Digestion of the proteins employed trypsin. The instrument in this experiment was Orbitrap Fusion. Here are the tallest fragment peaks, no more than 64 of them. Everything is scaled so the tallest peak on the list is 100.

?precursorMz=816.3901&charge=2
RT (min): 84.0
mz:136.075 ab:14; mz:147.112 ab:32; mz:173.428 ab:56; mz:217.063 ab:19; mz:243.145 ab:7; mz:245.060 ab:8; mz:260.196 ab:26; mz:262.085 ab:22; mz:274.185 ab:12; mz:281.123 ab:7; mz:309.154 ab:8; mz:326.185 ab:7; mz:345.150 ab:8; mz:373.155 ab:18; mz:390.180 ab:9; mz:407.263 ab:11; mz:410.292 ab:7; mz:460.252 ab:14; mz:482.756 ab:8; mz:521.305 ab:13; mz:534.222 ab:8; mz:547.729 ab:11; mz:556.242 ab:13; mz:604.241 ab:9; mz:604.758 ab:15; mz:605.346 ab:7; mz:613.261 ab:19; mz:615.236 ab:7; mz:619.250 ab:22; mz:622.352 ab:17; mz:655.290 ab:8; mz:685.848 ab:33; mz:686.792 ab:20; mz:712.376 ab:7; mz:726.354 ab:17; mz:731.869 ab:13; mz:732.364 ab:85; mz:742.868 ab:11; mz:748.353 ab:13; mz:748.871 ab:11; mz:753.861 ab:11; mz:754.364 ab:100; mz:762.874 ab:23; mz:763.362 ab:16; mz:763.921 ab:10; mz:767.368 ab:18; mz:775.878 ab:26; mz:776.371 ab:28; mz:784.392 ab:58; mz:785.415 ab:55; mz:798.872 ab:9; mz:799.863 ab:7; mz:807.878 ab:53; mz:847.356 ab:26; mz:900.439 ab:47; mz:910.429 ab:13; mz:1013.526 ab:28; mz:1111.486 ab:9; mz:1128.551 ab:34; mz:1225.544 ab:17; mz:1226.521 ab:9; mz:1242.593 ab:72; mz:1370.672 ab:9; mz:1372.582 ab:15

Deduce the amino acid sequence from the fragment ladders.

The precursor sits at m/z 816.3901 with charge 2+, so the neutral mass is 1630.766 Da.

y ions read from the C-terminal end; the starting point is water plus a proton (19.018):
y1 147.112: +128.094 = K
y2 260.196: +113.084 = L/I
y3 407.263: +147.067 = F
y4 521.305: +114.042 = N
y5 622.352: +101.047 = T
y6 785.415: +163.063 = Y
y7 900.439: +115.024 = D
y8 1013.526: +113.087 = L/I
y9 1128.551: +115.025 = D
y10 1242.593: +114.042 = N
MH+ minus the last y ion: 389.18 = a gap that this step does not resolve

b ions, from the N-terminus, starting at a proton (1.007):
b2 262.085: +261.078 = tentatively M(+15.99) + N, order unknown
b3 390.180: +128.095 = K
b5 619.250: +229.070 = tentatively D + N, order unknown
b7 847.356: +228.106 = tentatively D + L/I, or E + V, or M + P, order unknown
b? 1372.582: +525.226 = a gap that this step does not resolve
From the end of the b ladder to the whole peptide (MH+, less water): 241.18 = tentatively K + L/I, order unknown

Combined: <261.078>KNDLDYTNFLK. These steps give only the mass of each gap. L stands for leucine or isoleucine, which have the same mass.

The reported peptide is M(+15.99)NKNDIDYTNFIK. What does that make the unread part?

261.078 = M(+15.99)N (calculated 261.078)
Its calculated mass is 1630.766 Da, and the precursor gives 1630.766.

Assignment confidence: 0.99
Peak labels: 147.112: y1; 260.196: y2; 407.263: y3; 521.305: y4; 622.352: y5; 785.415: y6; 900.439: y7; 1013.526: y8; 1128.551: y9; 1242.593: y10; 685.848: y11^2; 742.868: y12^2; 262.085: b2; 390.180: b3; 619.250: b5; 847.356: b7; 556.242: b9^2; 613.261: b10^2; 1372.582: b11; 686.792: b11^2; 245.060: b2-17; 373.155: b3-17; 547.729: b9-17^2; 784.392: prec-64^2; 807.878: prec-17^2; 243.145: NK internal; 136.075: imm Y